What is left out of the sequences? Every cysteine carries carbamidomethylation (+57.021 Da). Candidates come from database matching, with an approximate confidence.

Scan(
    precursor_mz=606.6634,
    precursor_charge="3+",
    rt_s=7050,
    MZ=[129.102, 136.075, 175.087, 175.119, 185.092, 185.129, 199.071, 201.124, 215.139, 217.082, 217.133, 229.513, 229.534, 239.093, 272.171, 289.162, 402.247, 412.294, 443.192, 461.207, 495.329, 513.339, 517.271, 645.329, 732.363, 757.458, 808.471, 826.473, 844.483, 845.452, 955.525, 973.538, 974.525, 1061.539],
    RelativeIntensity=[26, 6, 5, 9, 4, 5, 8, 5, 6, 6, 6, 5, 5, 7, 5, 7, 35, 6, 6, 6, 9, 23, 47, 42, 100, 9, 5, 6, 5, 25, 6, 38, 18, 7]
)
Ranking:
1. KLGLTPFSELSQDINR [0.99]
Mods: none
Calculated mass: 1816.9683 Da
Error: +0.0 ppm
Intensity explained: 79%
Bond coverage: 11 of 15
Protein match: Uncharacterized protein F13E6.1 (F13E6.1, P55326)
Protein positions: 95-110
Measured neutral mass: 1816.968 Da
Ion assignments: {"175.119": "y(1)+", "289.162": "y(2)+", "402.247": "y(3)+", "517.271": "y(4)+", "645.329": "y(5)+", "732.363": "y(6)+", "845.452": "y(7)+", "1061.539": "y(9)+", "412.294": "b(4)+", "513.339": "b(5)+", "757.458": "b(7)+", "844.483": "b(8)+", "973.538": "b(9)+", "495.329": "b(5)-H2O+", "826.473": "b(8)-H2O+", "955.525": "b(9)-H2O+", "199.071": "int SE-H2O", "201.124": "int LS", "215.139": "int LT", "217.082": "int SE"}

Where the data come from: The sample derives from Caenorhabditis elegans. The sample: material: whole animals, neuronal proteins labelled by TurboID; genotype: pkc-1(nj3) loss of function; pan-neuronal TurboID; time: young adult; extract: streptavidin-enriched proteins, total peptides. Enzyme used for proteolysis: trypsin. Instrument: Q Exactive HF; fragmentation: HCD.